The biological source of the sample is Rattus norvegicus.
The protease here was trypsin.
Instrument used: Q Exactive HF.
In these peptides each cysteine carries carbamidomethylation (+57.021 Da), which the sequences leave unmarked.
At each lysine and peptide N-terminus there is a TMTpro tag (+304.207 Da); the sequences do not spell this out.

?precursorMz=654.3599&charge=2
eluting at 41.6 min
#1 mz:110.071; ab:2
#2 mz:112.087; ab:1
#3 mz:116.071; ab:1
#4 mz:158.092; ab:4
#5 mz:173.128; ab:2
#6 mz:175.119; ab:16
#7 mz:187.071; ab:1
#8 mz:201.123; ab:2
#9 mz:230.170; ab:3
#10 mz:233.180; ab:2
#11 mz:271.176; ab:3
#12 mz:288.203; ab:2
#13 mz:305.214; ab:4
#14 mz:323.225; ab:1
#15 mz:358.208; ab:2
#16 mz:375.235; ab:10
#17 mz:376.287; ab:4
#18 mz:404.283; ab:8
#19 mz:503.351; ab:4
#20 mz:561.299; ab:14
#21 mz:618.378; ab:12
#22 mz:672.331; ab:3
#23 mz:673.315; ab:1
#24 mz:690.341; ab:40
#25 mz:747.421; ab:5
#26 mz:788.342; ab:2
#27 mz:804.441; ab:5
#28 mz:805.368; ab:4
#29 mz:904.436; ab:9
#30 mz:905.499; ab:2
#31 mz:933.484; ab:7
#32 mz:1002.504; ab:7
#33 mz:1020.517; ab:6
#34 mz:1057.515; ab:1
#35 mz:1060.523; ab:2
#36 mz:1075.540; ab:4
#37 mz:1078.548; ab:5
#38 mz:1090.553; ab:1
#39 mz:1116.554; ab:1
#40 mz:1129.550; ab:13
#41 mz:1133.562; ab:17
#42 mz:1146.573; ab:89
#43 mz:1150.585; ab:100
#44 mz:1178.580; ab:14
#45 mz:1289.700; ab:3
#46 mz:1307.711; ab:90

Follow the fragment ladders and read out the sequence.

Converting the precursor at m/z 654.3599 (2+) to neutral mass gives 1306.705 Da.

y ladder, starting at 19.018 for water plus a proton, read from the C-terminus:
y1 175.119: +156.101 = R
y2 288.203: +113.084 = L/I
y3 375.235: +87.032 = S
y 561.299: +186.064 = a gap that fits W, or A + D, or E + G (order open)
y 690.341: +129.042 = E
y 805.368: +115.027 = D
y 904.436: +99.068 = V
Spacing between the final y ion and MH+: 403.28 = V with the terminal +304.21

b series, read from the N-terminus, beginning at a proton (1.007):
b1 404.283: +403.276 = V with the terminal +304.21
b2 503.351: +99.068 = V
b3 618.378: +115.027 = D
b4 747.421: +129.043 = E
b5 804.441: +57.020 = G
b6 933.484: +129.043 = E
b7 1020.517: +87.033 = S
Delta (MH+ - H2O - last b): 269.18 = a gap that fits L/I + R (order open)

The match is VVDEGESLR (calculated mass 1306.705 Da). The masses do not tell L from I, so that choice is not read from the ladders.

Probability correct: 99%
Interpreted peaks: immonium R-17 at 112.087 | y1-17 at 158.092 | y1 at 175.119 | y2-17 at 271.176 | y2 at 288.203 | intact tag at 305.214 | y3-17 at 358.208 | y3 at 375.235 | a1 at 376.287 | b1 at 404.283 | b2 at 503.351 | y5 at 561.299 | b3 at 618.378 | y6-18 at 672.331 | y6-17 at 673.315 | y6 at 690.341 | b4 at 747.421 | y7-17 at 788.342 | b5 at 804.441 | y7 at 805.368 | y8 at 904.436 | b6 at 933.484 | b7-18 at 1002.504 | b7 at 1020.517 | p at 1307.711